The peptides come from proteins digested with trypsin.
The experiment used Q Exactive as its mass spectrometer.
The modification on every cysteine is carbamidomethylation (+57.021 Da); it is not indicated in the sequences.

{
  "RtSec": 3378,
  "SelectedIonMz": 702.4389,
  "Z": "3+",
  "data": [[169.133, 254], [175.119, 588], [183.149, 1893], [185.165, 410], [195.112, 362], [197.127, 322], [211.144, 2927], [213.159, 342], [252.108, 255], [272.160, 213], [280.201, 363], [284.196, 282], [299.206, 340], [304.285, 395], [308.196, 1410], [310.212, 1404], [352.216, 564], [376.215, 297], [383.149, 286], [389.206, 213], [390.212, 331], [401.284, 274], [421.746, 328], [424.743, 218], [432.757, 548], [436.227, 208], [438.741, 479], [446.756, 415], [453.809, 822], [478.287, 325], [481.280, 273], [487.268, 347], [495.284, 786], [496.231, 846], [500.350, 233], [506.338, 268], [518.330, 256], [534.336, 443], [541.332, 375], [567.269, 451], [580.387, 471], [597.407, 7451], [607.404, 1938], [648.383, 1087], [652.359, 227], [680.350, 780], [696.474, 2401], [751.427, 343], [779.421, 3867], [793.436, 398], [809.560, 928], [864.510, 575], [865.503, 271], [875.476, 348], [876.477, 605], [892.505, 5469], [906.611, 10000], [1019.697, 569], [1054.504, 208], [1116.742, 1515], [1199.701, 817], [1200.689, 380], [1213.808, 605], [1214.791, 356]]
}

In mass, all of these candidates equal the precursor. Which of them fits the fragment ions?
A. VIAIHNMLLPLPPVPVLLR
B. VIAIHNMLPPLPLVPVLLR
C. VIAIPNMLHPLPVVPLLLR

Answer B: VIAIHNMLPPLPLVPVLLR. Matching the b and y ions to the spectrum gives 16 for A, 23 for B and 11 for C.

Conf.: near certain
Assignments:
| m/z | ion |
|---|---|
| 175.119 | y1 |
| 401.284 | y3 |
| 500.350 | y4 |
| 597.407 | y5 |
| 299.206 | y5^2 |
| 696.474 | y6 |
| 809.560 | y7 |
| 906.611 | y8 |
| 453.809 | y8^2 |
| 1019.697 | y9 |
| 1116.742 | y10 |
| 1213.808 | y11 |
| 607.404 | y11^2 |
| 213.159 | b2 |
| 284.196 | b3 |
| 534.336 | b5 |
| 648.383 | b6 |
| 779.421 | b7 |
| 390.212 | b7^2 |
| 892.505 | b8 |
| 446.756 | b8^2 |
| 495.284 | b9^2 |
| 1199.701 | b11 |
| 580.387 | y5-NH3 |
| 875.476 | b8-NH3 |
| 185.165 | a2 |
| 751.427 | a7 |
| 864.510 | a8 |
| 169.133 | internal VP-CO |
| 183.149 | internal LP-CO |
| 195.112 | internal PP |
| 197.127 | internal VP |
| 211.144 | internal LP |
| 252.108 | internal HN |
| 308.196 | internal LPP |
| 310.212 | internal PLV |
| 383.149 | internal HNM |
| 436.227 | internal AIHN |
| 496.231 | internal IHNM |
| 518.330 | internal PPLPL |